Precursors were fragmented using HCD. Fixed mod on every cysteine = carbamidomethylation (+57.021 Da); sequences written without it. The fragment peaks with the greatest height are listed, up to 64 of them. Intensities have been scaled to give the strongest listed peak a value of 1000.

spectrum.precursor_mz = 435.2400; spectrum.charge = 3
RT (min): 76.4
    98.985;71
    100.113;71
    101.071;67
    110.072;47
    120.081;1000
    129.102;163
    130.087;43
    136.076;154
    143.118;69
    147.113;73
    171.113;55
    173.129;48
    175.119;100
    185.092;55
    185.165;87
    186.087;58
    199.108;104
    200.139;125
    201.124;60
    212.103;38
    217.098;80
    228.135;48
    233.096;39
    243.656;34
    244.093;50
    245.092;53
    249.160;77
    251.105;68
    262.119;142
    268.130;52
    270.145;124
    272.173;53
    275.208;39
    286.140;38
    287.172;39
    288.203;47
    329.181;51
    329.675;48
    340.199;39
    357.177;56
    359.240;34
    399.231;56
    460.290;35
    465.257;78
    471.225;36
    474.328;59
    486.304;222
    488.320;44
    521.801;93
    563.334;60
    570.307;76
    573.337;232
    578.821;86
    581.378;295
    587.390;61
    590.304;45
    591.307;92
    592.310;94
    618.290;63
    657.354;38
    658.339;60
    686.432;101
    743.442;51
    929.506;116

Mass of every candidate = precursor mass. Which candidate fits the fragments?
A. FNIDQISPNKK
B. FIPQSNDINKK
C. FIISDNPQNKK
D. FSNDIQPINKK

The peptide is FNIDQISPNKK (A). Number of matched b and y ions: 12 for A, 3 for B, 3 for C and 3 for D.

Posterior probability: 0.99
What each peak is:
  147.11 y1+ +K
  275.21 y2+ +K
  486.30 y4+ +PN
  243.66 y4++
  573.34 y5+ +S
  287.17 y5++
  929.51 y8+ +DQI
  465.26 y8++
  521.80 y9++ +I
  578.82 y10++ +N
  262.12 b2+ +FN
  618.29 b5+ +IDQ
  129.10 y1-H2O+
  130.09 y1-NH3+
  399.23 y7-NH3++
  245.09 b2-NH3+
  173.13 internal IS-CO
  185.09 internal SP
  200.14 internal NI-CO
  201.12 internal IS
  212.10 internal PN
  228.14 internal NI
  244.09 internal DQ
  329.18 internal QIS
  340.20 internal PNK
  357.18 internal IDQ
  101.07 imm Q
  120.08 imm F